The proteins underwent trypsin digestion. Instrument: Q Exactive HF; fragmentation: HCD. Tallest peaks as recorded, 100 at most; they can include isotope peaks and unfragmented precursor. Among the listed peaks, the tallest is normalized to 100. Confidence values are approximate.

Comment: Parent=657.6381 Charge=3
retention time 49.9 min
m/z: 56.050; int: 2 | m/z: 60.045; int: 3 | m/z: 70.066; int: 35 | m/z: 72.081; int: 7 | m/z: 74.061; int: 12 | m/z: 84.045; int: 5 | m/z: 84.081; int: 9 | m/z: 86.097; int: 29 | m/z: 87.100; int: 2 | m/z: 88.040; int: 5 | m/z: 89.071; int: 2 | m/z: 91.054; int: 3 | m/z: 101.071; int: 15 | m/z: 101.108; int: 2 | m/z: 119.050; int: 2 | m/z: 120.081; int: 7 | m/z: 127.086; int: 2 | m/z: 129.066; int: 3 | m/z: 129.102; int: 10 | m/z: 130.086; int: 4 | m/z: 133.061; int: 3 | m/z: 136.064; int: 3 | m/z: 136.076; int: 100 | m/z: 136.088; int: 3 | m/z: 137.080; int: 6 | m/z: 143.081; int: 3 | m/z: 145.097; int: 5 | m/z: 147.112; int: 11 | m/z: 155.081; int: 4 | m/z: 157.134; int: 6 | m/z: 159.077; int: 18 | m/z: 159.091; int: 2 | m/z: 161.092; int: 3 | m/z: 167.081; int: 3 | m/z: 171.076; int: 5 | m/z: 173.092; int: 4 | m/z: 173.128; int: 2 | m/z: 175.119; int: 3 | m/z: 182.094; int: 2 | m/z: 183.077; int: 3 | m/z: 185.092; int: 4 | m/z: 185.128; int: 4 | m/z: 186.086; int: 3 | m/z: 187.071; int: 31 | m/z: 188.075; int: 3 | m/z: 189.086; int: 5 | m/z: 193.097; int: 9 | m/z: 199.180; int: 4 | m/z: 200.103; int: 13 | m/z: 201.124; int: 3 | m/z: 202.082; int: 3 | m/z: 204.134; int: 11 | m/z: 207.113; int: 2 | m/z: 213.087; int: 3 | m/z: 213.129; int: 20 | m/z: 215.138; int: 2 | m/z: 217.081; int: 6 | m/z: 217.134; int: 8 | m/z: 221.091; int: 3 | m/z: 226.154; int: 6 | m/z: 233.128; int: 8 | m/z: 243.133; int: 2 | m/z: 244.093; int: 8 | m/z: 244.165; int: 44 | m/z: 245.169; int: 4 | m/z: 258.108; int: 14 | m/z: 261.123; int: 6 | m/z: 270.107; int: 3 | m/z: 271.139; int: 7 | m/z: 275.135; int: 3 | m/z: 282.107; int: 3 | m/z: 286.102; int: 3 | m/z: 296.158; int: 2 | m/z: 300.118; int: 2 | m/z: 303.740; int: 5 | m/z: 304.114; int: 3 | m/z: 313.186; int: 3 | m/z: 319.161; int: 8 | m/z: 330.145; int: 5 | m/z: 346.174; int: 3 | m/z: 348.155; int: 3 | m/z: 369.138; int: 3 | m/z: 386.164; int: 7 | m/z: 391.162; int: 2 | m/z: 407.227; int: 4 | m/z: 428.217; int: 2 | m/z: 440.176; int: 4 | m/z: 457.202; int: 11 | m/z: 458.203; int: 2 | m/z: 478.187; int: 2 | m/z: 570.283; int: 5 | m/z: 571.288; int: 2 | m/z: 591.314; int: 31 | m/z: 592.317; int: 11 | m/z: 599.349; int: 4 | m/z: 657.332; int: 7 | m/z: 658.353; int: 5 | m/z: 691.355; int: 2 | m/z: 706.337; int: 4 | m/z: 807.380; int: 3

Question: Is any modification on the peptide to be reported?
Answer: No, there is none to report.

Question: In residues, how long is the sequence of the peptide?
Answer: 19 residues.

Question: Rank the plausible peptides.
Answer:
1. DAAQALSTDGYATDPSYPK, probability 99%

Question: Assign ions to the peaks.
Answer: 60.045 is imm. S, 70.066 is imm. P, 74.061 is y1++, 84.045 is imm. Q-NH3, 84.081 is imm. K-NH3, 86.097 is imm. L/I, 87.100 is imm. L/I 13C, 88.040 is a1+, 101.071 is imm. Q, 101.108 is imm. K, 129.102 is y1-H2O+, 130.086 is y1-NH3+, 136.076 is imm. Y, 137.080 is imm. Y 13C, 143.081 is internal AA, 145.097 is internal AT-CO, 147.112 is y1+, 155.081 is internal AT-H2O, 157.134 is internal AL-CO, 159.077 is a2+, 161.092 is internal ST-CO, 167.081 is internal PS-H2O, 171.076 is internal ST-H2O, 173.092 is internal AT, 173.128 is internal LS-CO, 185.092 is internal PS, 185.128 is internal AL, 187.071 is b2+, 188.075 is b2+ 13C, 189.086 is internal ST, 193.097 is internal GY-CO, 200.103 is internal AQ, 201.124 is internal LS, 213.087 is internal DP, 217.081 is internal TD, 221.091 is internal GY, 226.154 is y2-H2O+, 233.128 is internal YP-CO, 244.165 is y2+, 245.169 is y2+ 13C, 258.108 is b3+, 261.123 is internal YP, 271.139 is internal AAQ, 282.107 is internal DPS-H2O, 286.102 is internal STD-H2O, 296.158 is y5++, 300.118 is internal DPS, 304.114 is internal STD, 313.186 is internal QAL, 330.145 is internal PSY-H2O, 348.155 is internal PSY, 369.138 is b4-NH3+, 386.164 is b4+, 407.227 is y3+, 440.176 is b5-NH3+, 457.202 is b5+, 458.203 is b5+ 13C, 570.283 is b6+, 571.288 is b6+ 13C, 591.314 is y5+, 592.317 is y5+ 13C, 706.337 is y6+, 807.380 is y7+

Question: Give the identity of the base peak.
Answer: m/z 136.076: imm. Y, the immonium ion of tyrosine.